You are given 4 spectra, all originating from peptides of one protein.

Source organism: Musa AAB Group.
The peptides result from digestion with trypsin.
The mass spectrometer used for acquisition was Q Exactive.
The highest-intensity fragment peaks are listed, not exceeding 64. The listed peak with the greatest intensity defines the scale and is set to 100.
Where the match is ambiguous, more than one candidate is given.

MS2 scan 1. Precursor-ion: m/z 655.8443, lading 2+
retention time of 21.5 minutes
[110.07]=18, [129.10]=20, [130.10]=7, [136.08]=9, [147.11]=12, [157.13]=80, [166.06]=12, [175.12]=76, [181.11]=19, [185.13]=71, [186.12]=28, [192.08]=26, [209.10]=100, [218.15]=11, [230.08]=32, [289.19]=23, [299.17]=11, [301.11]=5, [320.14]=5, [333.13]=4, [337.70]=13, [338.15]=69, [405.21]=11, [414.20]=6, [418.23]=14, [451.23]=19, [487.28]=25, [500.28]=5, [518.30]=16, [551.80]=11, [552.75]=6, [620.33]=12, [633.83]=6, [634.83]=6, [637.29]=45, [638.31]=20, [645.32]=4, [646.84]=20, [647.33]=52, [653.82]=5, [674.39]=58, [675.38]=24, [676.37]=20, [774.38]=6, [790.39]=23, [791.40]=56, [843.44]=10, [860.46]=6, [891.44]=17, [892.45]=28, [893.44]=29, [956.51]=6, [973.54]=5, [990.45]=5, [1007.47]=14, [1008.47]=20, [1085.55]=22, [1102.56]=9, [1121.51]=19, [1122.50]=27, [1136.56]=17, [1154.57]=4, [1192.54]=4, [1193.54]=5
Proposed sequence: AHEIADLRTER (0.99)
Peak identities: 209.10 is b2; 175.12 is y1; 338.15 is b3; 674.39 is y5; 647.33 is precursor-NH3++; 637.29 is b6; 487.28 is y8++; 1085.55 is y9-NH3; 646.84 is precursor-H2O++; 451.23 is b4; 181.11 is a2; 110.07 is Imm-H; 1136.56 is b10; 337.70 is y5++; 620.33 is y10++; 551.80 is y9++; 405.21 is y3; 843.44 is y7-NH3; 956.51 is y8-NH3; 860.46 is y7; 973.54 is y8; 320.14 is b3-H2O; 500.28 is internal-LRTE

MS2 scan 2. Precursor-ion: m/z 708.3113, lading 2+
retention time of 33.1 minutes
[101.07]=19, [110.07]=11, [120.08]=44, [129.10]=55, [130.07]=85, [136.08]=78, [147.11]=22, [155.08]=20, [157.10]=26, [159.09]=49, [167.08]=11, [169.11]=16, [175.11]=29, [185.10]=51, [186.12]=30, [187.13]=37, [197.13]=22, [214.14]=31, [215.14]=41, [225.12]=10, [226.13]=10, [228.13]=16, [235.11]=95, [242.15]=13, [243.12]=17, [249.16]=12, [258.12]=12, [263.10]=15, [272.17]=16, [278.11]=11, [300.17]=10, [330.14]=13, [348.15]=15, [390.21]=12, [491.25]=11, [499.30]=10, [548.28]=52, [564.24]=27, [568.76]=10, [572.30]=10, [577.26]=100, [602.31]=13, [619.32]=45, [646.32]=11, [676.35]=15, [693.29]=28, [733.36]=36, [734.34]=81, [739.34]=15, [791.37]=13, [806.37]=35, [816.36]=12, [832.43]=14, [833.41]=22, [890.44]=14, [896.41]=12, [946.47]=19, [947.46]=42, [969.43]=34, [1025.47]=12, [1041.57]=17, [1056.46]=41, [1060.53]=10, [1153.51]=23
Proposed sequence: DFPSYLEC[Carbamidomethyl]QEK (0.99)
Peak identities: 577.26 is y9++; 235.11 is a2; 136.08 is Imm-Y; 120.08 is Imm-F; 1056.46 is y8; 806.37 is y6; 969.43 is y7; 693.29 is y5; 564.24 is y4; 1153.51 is y9; 101.07 is Imm-Q; 263.10 is b2; 348.15 is internal-PSY; 330.14 is internal-PSY-H2O; 568.76 is y9-NH3++

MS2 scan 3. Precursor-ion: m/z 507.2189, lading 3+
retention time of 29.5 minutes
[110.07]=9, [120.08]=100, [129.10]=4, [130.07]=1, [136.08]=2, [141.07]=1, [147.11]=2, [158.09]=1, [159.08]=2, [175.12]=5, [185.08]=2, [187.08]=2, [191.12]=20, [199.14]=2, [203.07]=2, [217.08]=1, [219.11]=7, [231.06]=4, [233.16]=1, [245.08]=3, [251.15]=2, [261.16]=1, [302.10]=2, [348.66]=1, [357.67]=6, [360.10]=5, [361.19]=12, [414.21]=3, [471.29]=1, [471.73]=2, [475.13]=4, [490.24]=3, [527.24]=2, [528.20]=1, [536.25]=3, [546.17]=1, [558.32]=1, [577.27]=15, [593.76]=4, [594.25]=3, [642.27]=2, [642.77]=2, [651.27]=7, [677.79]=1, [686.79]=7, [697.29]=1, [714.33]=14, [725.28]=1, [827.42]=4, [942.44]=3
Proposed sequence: FADDEDLHSEWR (0.99)
Peak identities: 120.08 is Imm-F; 191.12 is a2; 577.27 is y4; 714.33 is y5; 110.07 is Imm-H; 651.27 is y10++; 219.11 is b2; 686.79 is y11++; 357.67 is y5++; 175.12 is y1; 360.10 is internal-DDE; 231.06 is internal-DD; 593.76 is y9++; 475.13 is internal-DDED; 827.42 is y6; 245.08 is internal-DE; 414.21 is y6++; 942.44 is y7; 490.24 is y3; 536.25 is y8++; 527.24 is y8-H2O++; 642.77 is y10-NH3++; 251.15 is internal-LH; 642.27 is y10-H2O++; 471.73 is y7++; 302.10 is internal-ADD; 203.07 is internal-DD-CO; 677.79 is y11-H2O++; 348.66 is y5-H2O++; 158.09 is y1-NH3; 217.08 is internal-SE

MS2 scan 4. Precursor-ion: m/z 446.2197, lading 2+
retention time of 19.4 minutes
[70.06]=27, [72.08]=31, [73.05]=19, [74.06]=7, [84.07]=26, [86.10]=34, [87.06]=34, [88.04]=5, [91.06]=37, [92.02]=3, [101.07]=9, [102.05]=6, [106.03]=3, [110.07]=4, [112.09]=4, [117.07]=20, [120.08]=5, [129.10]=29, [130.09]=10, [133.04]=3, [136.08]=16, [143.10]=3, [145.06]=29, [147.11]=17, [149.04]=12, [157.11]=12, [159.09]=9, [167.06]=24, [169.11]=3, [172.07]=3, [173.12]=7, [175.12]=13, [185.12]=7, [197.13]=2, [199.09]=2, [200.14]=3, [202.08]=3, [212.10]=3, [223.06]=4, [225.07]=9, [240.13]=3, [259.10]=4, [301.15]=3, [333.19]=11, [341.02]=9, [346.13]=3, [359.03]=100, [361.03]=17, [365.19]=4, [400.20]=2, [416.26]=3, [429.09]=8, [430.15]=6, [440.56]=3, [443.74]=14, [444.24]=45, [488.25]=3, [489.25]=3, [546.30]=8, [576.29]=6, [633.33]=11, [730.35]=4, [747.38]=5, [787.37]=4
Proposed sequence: SGNSVNWK (0.99)
Peak identities: 72.08 is Imm-V; 145.06 is b2; 129.10 is y1-H2O; 117.07 is a2; 147.11 is y1; 333.19 is y2; 633.33 is y5; 130.09 is y1-NH3; 546.30 is y4; 747.38 is y6; 365.19 is y6-H2O++; 259.10 is b3; 787.37 is y7-NH3; 730.35 is y6-NH3; 301.15 is internal-NSV; 346.13 is b4

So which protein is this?
Alpha-1,4 glucan phosphorylase (GSMUA_145150.1, A0A804IYT3, Musa acuminata).

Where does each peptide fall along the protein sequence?
SGNSVNWK (376-383), FADDEDLHSEWR (684-695), AHEIADLRTER (879-889), DFPSYLECQEK (941-951).

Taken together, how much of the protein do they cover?
Together they cover 42 out of 998 residues (4%).